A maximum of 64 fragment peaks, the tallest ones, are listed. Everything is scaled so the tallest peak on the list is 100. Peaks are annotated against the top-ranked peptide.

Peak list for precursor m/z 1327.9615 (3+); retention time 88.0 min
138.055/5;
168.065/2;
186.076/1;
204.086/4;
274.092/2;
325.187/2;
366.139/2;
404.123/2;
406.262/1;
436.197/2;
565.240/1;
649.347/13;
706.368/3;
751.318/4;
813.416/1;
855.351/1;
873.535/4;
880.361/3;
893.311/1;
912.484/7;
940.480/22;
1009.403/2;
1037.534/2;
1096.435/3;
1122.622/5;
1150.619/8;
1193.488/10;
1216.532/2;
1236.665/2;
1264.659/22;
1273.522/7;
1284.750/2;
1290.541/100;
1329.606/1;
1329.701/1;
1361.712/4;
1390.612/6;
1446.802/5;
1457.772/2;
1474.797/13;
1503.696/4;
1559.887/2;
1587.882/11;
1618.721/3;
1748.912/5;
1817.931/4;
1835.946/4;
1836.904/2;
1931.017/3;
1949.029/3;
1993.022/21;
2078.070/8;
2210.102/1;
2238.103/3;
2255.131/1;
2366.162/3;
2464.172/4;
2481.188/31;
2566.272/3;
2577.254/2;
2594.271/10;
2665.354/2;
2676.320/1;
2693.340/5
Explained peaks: [(325.187, "PIN internal"), (404.123, "C[Carbamidomethyl]QD internal"), (406.262, "b(1)"), (436.197, "y(3)"), (565.240, "y(4)"), (649.347, "b(3)"), (706.368, "b(4)"), (751.318, "y(5)"), (880.361, "y(6)"), (912.484, "a(6)"), (940.480, "b(6)"), (1009.403, "y(7)"), (1037.534, "b(7)"), (1096.435, "y(8)"), (1122.622, "a(8)"), (1150.619, "b(8)"), (1193.488, "y(9)"), (1236.665, "a(9)"), (1264.659, "b(9)"), (1273.522, "y(10)-NH3"), (1290.541, "y(10)"), (1361.712, "b(10)"), (1446.802, "a(11)"), (1457.772, "b(11)-NH3"), (1474.797, "b(11)"), (1559.887, "a(12)"), (1587.882, "b(12)"), (1817.931, "b(14)-NH3")]
Putative IDs: {"[TMTpro]-TQDGPHPINPLIC[Carbamidomethyl]SLEC[Carbamidomethyl]QDLVPPSEEWETC[Carbamidomethyl]R": "99%"}
Mods: a TMTpro tag on the N-terminus, carbamidomethylation on C13, carbamidomethylation on C17 and carbamidomethylation on C30; Molecular formula: C164[13C]7H266N44[15N]2O57S3; Backbone bonds with an ion: 18 of 30; Protein: Proenkephalin-B (Pdyn, P06300); Position in protein: 34-64; Species: Rattus norvegicus; Measured neutral mass: 3980.863 Da; Order not fixed by the main ion series: Q2-D3, P5-H6, C13-V21, T29-R31

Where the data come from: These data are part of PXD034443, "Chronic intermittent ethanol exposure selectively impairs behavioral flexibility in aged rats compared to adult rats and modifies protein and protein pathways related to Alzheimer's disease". Species sampled: Rattus norvegicus. The sample: material: hippocampus; time: young adult (8 weeks old at start); tmt mix: ethanol gavage and water gavage rats; fraction: 17. Protease used: trypsin. Mass spectrometer: Q Exactive HF.